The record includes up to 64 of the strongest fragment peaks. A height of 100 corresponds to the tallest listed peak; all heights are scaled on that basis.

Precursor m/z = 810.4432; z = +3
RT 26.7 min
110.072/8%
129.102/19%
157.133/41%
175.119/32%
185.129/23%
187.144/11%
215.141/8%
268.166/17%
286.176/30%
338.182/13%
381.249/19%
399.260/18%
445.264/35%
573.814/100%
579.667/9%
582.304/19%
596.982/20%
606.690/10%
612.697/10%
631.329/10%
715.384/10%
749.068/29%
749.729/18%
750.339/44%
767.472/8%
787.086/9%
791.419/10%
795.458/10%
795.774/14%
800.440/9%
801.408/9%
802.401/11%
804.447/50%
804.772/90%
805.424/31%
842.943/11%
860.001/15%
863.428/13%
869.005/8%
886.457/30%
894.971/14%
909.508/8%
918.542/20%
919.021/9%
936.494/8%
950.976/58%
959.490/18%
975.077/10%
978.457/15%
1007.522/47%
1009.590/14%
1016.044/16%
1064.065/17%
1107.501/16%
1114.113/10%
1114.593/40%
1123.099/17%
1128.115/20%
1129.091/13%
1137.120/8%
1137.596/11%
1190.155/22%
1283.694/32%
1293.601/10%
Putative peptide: AITLIESNAVRDQESSRALISR
Conf.: 0.90
Mods: none
Calculated monoisotopic mass: 2428.3034 Da
Matched intensity: 57%
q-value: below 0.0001
Source protein: LAO/AO transport system ATPase (Amuc_2020, B2UP59)
Location: 32-53
Taxon: Akkermansia muciniphila
Observed mass: 2428.308 Da
Order not fixed by the main ion series: A1-I2, S7-R11, Q13-E14, S15-S21
What each peak is: y10^2 (573.814); precursor-17^3 (804.772); y17-17^2 (950.976); y18-17^2 (1007.522); a2 (157.133); y20-17^2 (1114.593); y8^2 (445.264); b12 (1283.694); y1 (175.119); b3 (286.176); y16-17^2 (886.457); y20^3 (749.068); b2 (185.129); b4-18 (381.249); y17^2 (959.490); b4 (399.260); y20^2 (1123.099); y19-17^2 (1064.065); b3-18 (268.166); y16^2 (894.971); IT-28 internal (187.144); y15-17^2 (842.943); y11^2 (631.329); y19^3 (715.384); IT internal (215.141)

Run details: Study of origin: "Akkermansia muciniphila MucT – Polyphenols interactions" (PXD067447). Sample from Akkermansia muciniphila ATCC BAA-835. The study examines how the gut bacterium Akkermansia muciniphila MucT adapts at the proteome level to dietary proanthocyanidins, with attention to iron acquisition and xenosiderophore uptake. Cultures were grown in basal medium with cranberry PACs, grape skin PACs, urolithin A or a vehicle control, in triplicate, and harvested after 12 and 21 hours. Sample details: strain: MucT (ATCC BAA-835); material: cells; medium: basal medium; treatment: vehicle control; time: 21 h. Digestion: trypsin. Spectra were recorded on Orbitrap Exploris 480 using HCD fragmentation.